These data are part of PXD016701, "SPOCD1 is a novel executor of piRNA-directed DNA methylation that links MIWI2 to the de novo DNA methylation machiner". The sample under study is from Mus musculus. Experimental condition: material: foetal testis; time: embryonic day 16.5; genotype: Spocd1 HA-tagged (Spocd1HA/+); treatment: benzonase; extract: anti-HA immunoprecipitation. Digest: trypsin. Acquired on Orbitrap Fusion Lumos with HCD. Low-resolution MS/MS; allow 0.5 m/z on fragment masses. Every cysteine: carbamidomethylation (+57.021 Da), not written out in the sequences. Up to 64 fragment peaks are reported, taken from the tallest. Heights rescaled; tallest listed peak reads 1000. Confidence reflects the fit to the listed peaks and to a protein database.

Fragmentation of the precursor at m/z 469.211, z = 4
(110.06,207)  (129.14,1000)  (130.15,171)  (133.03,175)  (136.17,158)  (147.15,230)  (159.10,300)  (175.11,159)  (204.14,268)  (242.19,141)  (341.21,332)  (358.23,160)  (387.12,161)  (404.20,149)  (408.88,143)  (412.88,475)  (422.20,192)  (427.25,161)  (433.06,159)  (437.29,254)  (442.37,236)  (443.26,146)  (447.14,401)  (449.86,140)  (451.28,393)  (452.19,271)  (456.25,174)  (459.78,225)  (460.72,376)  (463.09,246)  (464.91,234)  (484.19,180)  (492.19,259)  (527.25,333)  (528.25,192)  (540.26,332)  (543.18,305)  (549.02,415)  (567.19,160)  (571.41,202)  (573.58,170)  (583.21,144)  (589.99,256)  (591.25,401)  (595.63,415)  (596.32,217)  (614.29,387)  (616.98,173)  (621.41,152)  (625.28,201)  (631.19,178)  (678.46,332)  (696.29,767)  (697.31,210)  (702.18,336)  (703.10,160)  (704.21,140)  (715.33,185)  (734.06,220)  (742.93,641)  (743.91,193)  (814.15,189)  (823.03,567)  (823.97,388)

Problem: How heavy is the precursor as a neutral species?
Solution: 1872.815 Da = 4 × (m/z − 1.00728).

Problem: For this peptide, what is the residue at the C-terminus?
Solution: K = lysine.

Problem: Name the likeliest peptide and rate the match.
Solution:
1. AGTCEDRTPGNTSWHGK - 0.99

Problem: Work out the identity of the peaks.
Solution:
110.06: imm H
129.14: b2 or y1-H2O
147.15: y1
159.10: imm W
204.14: y2
341.21: y3
358.23: y6^2
464.91: prec-H2O^4
492.19: y9^2
527.25: y4
549.02: y14^3
571.41: b11-H2O^2
596.32: y5-H2O
614.29: y5
678.46: y12^2
715.33: y6
742.93: y13^2
823.03: y14^2

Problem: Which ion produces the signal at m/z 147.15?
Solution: The ion at m/z 147.15 is y1, corresponding to the last residue (K), charge 1+.

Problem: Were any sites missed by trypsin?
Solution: The missed-cleavage count is 1, with no cut after R7.

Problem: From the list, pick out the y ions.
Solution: y1, y2, y3, y4, y5, y6, y9, y12, y13 and y14.